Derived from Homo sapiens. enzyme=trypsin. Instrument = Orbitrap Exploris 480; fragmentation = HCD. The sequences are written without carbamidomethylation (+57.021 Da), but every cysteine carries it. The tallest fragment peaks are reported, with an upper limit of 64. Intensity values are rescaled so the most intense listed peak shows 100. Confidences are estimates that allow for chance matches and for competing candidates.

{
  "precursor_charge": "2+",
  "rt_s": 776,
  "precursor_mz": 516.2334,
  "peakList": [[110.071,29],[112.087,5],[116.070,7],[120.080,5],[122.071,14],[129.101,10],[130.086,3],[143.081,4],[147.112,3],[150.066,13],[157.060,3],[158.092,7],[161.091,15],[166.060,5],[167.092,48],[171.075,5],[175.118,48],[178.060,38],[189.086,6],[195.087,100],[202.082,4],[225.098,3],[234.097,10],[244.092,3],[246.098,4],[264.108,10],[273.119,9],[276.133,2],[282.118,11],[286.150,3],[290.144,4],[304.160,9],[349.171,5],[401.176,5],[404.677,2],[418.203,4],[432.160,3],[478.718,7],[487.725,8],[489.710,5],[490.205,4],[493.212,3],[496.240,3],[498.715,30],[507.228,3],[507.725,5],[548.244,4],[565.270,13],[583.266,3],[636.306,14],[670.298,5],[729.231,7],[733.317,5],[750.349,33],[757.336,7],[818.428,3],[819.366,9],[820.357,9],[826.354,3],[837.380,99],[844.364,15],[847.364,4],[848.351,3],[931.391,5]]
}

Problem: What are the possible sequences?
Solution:
#1 GHSNAFQDR - 0.99

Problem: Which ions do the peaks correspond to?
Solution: y1 = 175.118, y2 = 290.144, y3 = 418.203, y4 = 565.270, y5 = 636.306, y6 = 750.349, y7 = 837.380, y8²⁺ = 487.725, b2 = 195.087, b3 = 282.118, y1-NH3 = 158.092, y2-NH3 = 273.119, y3-NH3 = 401.176, y4-NH3 = 548.244, y6-NH3 = 733.317, y7-H2O = 819.366, y7-NH3 = 820.357, y8-H2O²⁺ = 478.718, b3-H2O = 264.108, b5-H2O²⁺ = 225.098, a2 = 167.092, p-H2O²⁺ = 507.228, p-NH3²⁺ = 507.725, int SN = 202.082, int QD = 244.092, int FQ = 276.133, imm. H = 110.071, imm. R-NH3 = 112.087, imm. F = 120.080
Another precursor seems to contribute: TSSSSSFSDK/2 at m/z 516.72, with y1 = 147.112, b2 = 189.086, y3 = 349.171, y4 = 496.240, y5 = 583.266, y6 = 670.298, y7 = 757.336, y8 = 844.364, y9 = 931.391